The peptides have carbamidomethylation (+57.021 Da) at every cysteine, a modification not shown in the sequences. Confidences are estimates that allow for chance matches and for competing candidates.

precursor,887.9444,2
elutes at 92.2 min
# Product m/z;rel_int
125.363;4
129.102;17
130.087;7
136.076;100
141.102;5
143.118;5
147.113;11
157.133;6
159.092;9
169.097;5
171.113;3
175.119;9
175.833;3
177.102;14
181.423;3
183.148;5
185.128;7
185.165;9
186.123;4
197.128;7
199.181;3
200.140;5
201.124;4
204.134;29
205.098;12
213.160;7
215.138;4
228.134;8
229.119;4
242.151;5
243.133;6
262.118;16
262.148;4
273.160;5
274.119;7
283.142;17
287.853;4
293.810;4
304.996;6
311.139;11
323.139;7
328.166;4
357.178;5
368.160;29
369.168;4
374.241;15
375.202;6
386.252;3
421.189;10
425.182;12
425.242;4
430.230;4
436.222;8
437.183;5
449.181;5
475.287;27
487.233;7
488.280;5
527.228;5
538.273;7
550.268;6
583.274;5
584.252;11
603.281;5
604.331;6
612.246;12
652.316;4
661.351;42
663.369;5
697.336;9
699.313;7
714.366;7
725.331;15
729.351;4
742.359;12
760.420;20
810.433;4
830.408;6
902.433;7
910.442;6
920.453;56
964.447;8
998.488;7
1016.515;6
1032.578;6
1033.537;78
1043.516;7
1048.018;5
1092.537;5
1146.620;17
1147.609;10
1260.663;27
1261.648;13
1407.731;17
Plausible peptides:
* GFYFNILCVGETGIGK (0.99)
PTMs: only the fixed ones
Formula: C82H123N19O23S
Precursor error: -1.0 ppm
Interpreted peaks:
  129.102 y1-H2O
  130.087 y1-NH3
  136.076 immonium Y
  143.118 internal GI-CO
  147.113 y1
  171.113 internal GI
  177.102 a2
  186.123 y2-H2O
  200.140 internal NI-CO
  204.134 y2
  205.098 b2
  228.134 internal NI
  262.118 internal FN
  283.142 internal FY-CO
  311.139 internal FY
  368.160 b3
  374.241 y4
  375.202 internal FNI
  425.182 internal YFN
  475.287 y5
  604.331 y6
  612.246 b5-NH3
  661.351 y7
  714.366 a6
  725.331 b6-NH3
  742.359 b6
  760.420 y8
  902.433 y9-H2O
  920.453 y9
  1016.515 y10-NH3
  1033.537 y10
  1146.620 y11
  1260.663 y12
  1407.731 y13

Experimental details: Protease for the digest: trypsin. Acquisition details: instrument Q Exactive HF-X, fragmentation HCD.